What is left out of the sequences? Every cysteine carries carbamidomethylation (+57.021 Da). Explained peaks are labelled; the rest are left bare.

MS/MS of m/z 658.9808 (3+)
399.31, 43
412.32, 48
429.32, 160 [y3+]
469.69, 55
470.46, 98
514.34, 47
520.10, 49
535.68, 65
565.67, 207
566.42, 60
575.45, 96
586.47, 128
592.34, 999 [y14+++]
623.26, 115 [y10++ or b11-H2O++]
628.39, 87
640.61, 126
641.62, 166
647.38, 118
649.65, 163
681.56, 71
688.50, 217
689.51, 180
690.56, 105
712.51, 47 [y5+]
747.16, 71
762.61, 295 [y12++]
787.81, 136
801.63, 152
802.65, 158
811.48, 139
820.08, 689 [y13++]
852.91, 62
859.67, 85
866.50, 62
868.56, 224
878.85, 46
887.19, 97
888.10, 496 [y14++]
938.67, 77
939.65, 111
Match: SIK(+8.01)DYDDSSDEFK(+8.01)PFR(+10.01) (strong, 90%)
PTMs: a heavy SILAC label on K3, a heavy SILAC label on K13 and a heavy SILAC label on R16 | Formula: C68[13C]18H125N13[15N]8O31 | Intensity explained: 44% | Bonds covered: 5 of 15 | Source protein: N-acetylmuramoyl-L-alanine amidase domain protein (NWMN_2543, A0A0H3KJ61) | Location: 485-500 | Species: Staphylococcus aureus | Observed mass: 1973.921 Da | Order not fixed by the main ion series: S1-I2, Y5-E11, F12-K13, P14-R16

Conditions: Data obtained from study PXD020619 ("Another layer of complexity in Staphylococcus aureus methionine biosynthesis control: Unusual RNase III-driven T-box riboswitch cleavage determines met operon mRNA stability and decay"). The sample was sourced from Staphylococcus aureus subsp. aureus str. Newman. Experimental condition: strain: Newman; material: cells; medium: chemically defined medium without methionine; treatment: methionine addition after methionine deprivation; dose: 10 mM methionine. Proteins were proteolysed with trypsin. Fragment masses are of low resolution, good to about 0.5 m/z.